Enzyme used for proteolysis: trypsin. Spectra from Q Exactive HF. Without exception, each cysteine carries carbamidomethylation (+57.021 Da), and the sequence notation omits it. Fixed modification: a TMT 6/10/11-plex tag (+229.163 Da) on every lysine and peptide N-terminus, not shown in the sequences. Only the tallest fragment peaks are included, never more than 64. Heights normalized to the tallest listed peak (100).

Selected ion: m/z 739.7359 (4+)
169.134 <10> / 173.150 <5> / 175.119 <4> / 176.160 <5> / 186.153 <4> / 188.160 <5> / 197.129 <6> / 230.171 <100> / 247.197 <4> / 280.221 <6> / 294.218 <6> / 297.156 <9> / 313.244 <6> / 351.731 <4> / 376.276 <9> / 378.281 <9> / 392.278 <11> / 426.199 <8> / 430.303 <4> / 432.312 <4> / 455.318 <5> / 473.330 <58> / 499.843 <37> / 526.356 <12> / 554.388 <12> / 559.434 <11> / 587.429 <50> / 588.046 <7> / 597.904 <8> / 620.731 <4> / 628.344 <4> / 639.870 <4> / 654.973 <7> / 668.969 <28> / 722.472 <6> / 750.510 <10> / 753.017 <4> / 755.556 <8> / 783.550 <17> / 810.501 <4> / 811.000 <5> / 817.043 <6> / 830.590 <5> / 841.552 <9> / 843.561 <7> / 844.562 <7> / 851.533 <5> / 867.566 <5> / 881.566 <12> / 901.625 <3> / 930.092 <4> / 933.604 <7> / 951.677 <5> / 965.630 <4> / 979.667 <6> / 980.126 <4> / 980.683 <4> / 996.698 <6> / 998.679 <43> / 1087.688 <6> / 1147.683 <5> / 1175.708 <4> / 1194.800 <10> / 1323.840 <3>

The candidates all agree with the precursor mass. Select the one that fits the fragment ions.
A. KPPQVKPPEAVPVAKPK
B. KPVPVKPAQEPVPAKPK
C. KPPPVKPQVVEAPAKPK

Which one? B, KPVPVKPAQEPVPAKPK.

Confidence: 99%
Fragment annotation: {"PV-CO internal": 169.134, "PV internal": 197.129, "tag ion": 230.171, "b1^2": 294.218, "PAQ internal": 297.156, "y1": 376.276, "b3^2": 392.278, "PAQE internal": 426.199, "y2-H2O": 455.318, "y2": 473.330, "y5^2": 499.843, "KPA internal": 526.356, "PVK internal": 554.388, "a1": 559.434, "b1": 587.429, "b10^3": 588.046, "y7^2": 597.904, "b6^2": 668.969, "PVPVK internal": 750.510, "b8^2": 753.017, "a3": 755.556, "b3": 783.550, "y11^2": 810.501, "y11^2 iso1": 811.000, "b9^2": 817.043, "y3": 830.590, "b10^2": 881.566, "y4": 901.625, "b11^2": 930.092, "a5": 951.677, "b5": 979.667, "y12-H2O^2": 980.126, "y5": 998.679, "y7": 1194.800, "y8": 1323.840}